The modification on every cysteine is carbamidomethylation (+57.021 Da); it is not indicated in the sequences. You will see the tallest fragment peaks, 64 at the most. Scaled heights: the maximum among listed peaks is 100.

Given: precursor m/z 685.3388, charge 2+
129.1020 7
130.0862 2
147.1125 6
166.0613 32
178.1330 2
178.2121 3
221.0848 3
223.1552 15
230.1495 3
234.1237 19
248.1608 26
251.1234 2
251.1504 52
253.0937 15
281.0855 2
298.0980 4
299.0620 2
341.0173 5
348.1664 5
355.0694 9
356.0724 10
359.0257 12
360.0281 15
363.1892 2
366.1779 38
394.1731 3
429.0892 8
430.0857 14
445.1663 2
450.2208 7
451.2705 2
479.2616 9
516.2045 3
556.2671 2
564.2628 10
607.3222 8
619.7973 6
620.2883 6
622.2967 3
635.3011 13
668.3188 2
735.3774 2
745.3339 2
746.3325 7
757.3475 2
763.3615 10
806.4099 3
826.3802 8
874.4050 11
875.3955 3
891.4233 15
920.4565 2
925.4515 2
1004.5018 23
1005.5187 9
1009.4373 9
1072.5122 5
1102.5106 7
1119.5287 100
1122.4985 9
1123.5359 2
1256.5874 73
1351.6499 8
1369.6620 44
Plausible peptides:
1. IHDIQQANSDTK (confident)
Calculated monoisotopic mass: 1368.6634 Da | Matched intensity: 64% | Bond coverage: 11 of 11 | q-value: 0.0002 | Protein: GATOR complex protein MIOS isoform X1 (LOC113501837, A0A7E5WET2) | Taxon: Trichoplusia ni
Peak identities:
| m/z | ion |
|---|---|
| 1119.5287 | y10 |
| 1256.5874 | y11 |
| 251.1504 | b2 |
| 366.1779 | b3 |
| 248.1608 | y2 |
| 1004.5018 | y9 |
| 253.0937 | int HD |
| 223.1552 | a2 |
| 891.4233 | y8 |
| 635.3011 | y6 |
| 564.2628 | y5 |
| 763.3615 | y7 |
| 479.2616 | b4 |
| 607.3222 | b5 |
| 450.2208 | y4 |
| 1102.5106 | y10-NH3 |
| 746.3325 | y7-NH3 |
| 129.1020 | y1-H2O |
| 619.7973 | y11-H2O²⁺ |
| 147.1125 | y1 |
| 620.2883 | y11-NH3²⁺ |
| 348.1664 | b3-H2O |
| 230.1495 | y2-H2O |
| 806.4099 | b7 |
| 363.1892 | y3 |
| 920.4565 | b8 |
| 130.0862 | y1-NH3 |
| 735.3774 | b6 |

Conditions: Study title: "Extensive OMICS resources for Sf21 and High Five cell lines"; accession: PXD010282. Species in the dataset: Spodoptera frugiperda and Trichoplusia ni. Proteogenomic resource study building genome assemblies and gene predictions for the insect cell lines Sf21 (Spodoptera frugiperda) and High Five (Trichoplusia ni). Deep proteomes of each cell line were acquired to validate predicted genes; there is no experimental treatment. The peptides result from digestion with trypsin. Fragment m/z values are singly charged equivalents where a charge could be assigned, and as recorded otherwise.